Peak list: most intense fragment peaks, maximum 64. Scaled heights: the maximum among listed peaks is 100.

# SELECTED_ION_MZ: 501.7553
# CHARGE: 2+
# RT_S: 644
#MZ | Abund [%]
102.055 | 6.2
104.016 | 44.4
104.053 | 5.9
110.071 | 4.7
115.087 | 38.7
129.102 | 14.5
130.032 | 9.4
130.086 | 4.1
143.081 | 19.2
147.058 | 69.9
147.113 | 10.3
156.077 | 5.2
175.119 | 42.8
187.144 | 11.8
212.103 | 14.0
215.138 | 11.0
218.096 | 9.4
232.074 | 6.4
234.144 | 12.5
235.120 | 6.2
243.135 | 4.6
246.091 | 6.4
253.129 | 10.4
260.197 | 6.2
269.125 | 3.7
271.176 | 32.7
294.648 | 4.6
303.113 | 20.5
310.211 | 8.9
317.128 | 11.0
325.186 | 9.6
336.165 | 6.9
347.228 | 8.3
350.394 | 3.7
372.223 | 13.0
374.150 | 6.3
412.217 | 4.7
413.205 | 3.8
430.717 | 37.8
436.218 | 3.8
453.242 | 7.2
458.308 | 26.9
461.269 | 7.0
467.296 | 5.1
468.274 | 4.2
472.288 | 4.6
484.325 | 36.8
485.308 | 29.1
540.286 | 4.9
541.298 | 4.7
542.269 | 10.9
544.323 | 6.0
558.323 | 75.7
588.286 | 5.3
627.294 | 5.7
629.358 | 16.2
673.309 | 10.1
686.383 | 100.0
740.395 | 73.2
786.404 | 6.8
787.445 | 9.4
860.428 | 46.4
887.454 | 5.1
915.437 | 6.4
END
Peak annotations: 115.09 a2+, 129.10 y1-H2O+, 130.09 y1-NH3+, 143.08 b2+, 147.11 y1+, 234.14 y2+, 303.11 internal AC(+71.04)G, 317.13 b3+, 325.19 internal PNL, 347.23 y3+, 374.15 b4+, 412.22 internal PNLS, 430.72 y8++, 461.27 y4+, 541.30 y5-NH3+, 558.32 y5+, 629.36 y6+, 686.38 y7+, 860.43 y8+
Peptide call: AAC(+71.04)GAPNLSK, probability 90%
Modified residues: propionamide on C3 | Calculated mass: 1001.4964 Da | Intensity explained: 42% | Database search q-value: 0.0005 | Source protein: Uncharacterized protein (Amuc_0987, B2UQT1) | Position in protein: 81-90 | Residues whose order the peaks leave open: none

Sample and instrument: Derived from Akkermansia muciniphila ATCC BAA-835. Sample details: strain: MucT (ATCC BAA-835); material: cells; medium: basal medium; treatment: vehicle control; time: 21 h. Proteolysis was carried out with trypsin. Recorded with HCD fragmentation (instrument: Orbitrap Exploris 480).